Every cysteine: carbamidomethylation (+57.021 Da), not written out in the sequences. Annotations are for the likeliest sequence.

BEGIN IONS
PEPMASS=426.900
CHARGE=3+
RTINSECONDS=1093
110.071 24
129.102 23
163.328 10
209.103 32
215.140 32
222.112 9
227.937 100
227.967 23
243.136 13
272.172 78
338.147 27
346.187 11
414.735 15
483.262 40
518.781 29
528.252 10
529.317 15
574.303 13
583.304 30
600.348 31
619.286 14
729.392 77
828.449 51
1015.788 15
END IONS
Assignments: 272.172 (y2), 729.392 (y6), 828.449 (y7), 483.262 (y8++), 215.140 (a2), 209.103 (internal-AH), 600.348 (y5), 583.304 (y10++), 518.781 (y9++), 338.147 (internal-EAH), 110.071 (imm(H)), 414.735 (y7++), 529.317 (y4), 243.136 (b2), 574.303 (y10-H2O++)
First choice: LEAHVEAKEPR, probability 99%
Modified residues: none
Calculated mass: 1277.6728 Da
Matched intensity: 70%
Cleavages seen: 8 of 10
Precursor neutral mass: 1277.678 Da
Order not shown by the fragments: K8-E9, P10-R11

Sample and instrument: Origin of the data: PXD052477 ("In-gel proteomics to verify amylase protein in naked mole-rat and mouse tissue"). The study's record names Mus musculus and Heterocephalus glaber. Sample details: extract: in-gel tryptic digest. Protease: trypsin. The measurements used Orbitrap Exploris 480 as the mass spectrometer and HCD for fragmentation.